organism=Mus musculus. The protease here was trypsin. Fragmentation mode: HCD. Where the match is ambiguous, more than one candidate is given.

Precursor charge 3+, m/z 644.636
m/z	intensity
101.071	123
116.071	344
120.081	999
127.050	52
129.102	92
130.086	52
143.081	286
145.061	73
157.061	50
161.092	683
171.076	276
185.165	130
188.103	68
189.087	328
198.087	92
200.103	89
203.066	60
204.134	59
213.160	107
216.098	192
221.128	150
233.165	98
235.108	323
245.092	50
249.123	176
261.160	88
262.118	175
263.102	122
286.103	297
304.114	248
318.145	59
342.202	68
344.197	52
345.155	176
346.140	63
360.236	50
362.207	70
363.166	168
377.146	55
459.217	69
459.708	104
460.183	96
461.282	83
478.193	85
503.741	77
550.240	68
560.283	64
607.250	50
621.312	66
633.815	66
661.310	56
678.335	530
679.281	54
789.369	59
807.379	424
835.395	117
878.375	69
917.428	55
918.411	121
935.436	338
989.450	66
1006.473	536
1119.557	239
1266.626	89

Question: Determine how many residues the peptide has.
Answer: It has 17 residues.

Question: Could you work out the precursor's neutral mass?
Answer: It comes to 1930.886 Da, via (m/z − 1.00728) × 3.

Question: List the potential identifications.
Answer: {"TSDFNTFLAQEGC(cam)TRGK": "99%"}

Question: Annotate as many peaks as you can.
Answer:
ion	m/z
Imm-Q	101.071
Imm-F	120.081
y1-H2O	129.102
y1-NH3	130.086
a2	161.092
b2-H2O	171.076
int(NT-CO)	188.103
b2	189.087
int(NT-H2O)	198.087
int(AQ)	200.103
int(SD)	203.066
y2	204.134
int(NT)	216.098
int(TF-CO)	221.128
int(FL-CO)	233.165
int(DF-CO)	235.108
int(TF)	249.123
int(FL)	261.160
int(FN)	262.118
int(DF)	263.102
b3-H2O	286.103
b3	304.114
int(TFL-H2O)	344.197
int(FNT-H2O)	345.155
y3	360.236
int(TFL)	362.207
int(FNT)	363.166
int(DFN)	377.146
y8-H2O++	459.217
y8-NH3++	459.708
y4	461.282
int(DFNT)	478.193
y9++	503.741
y10++	560.283
y5	621.312
y11++	633.815
y6-NH3	661.310
y6	678.335
y7-H2O	789.369
y7	807.379
y8-H2O	917.428
y8-NH3	918.411
y8	935.436
y9-NH3	989.450
y9	1006.473
y10	1119.557
y11	1266.626